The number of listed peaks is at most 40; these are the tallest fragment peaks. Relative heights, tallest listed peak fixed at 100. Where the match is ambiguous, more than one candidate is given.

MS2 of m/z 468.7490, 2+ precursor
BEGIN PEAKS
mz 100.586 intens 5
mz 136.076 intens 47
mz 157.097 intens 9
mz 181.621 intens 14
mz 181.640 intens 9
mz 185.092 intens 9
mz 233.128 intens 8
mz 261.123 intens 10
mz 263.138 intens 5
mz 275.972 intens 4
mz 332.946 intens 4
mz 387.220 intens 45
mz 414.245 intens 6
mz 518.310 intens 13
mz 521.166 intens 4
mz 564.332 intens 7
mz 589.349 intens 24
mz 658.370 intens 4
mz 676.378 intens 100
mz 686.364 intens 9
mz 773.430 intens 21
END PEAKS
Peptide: YPSAVRPF
Conf.: 99%
Next best: none
Mods: none; Elemental formula: C45H65N11O11; Error: -3.3 ppm; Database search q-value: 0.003; Precursor neutral mass: 935.483 Da; Order not shown by the fragments: V5-R6, P7-F8
Fragment annotation: 263.138 [y2], 518.310 [y4], 589.349 [y5], 676.378 [y6], 773.430 [y7], 387.220 [y7++], 261.123 [b2], 658.370 [y6-H2O], 233.128 [a2], 157.097 [internal PS-CO], 185.092 [internal PS], 414.245 [internal SAVR], 136.076 [Imm-Y]

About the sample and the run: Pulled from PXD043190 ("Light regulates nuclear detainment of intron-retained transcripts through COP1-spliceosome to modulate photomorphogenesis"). Biological source: Arabidopsis thaliana. Sample conditions: genotype: DCS1 overexpression (YFP tag); treatment: immunoprecipitation bait DCS1 (YFP tag). For digestion, trypsin was used. Measured on Orbitrap Fusion (HCD).